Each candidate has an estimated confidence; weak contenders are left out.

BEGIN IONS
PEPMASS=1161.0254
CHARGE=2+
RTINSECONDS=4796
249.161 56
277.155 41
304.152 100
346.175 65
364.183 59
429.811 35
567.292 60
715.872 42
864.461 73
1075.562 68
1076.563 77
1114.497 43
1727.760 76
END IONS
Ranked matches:
  YLSMVGSC(+57.02)C(+57.02)TSPNPTVC(+57.02)FLK (prob. 0.90)
Modifications: carbamidomethylation on C8, carbamidomethylation on C9 and carbamidomethylation on C17
Chemical formula: C99H157N25O31S4
Precursor error: +0.1 ppm
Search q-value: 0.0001
From protein: Vitamin D-binding protein (GC, Q3MHN5)
Organism: Bos taurus
Fragment annotation: {"249.161": "a2", "277.155": "b2", "346.175": "b3-H2O", "364.183": "b3", "567.292": "y4", "864.461": "y7", "1075.562": "y9", "1076.563": "y9 iso1", "1727.760": "y15"}

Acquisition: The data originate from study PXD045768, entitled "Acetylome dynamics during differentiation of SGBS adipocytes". Species sampled: Homo sapiens. Digestion enzyme: trypsin. The experiment used Q Exactive HF as its mass spectrometer.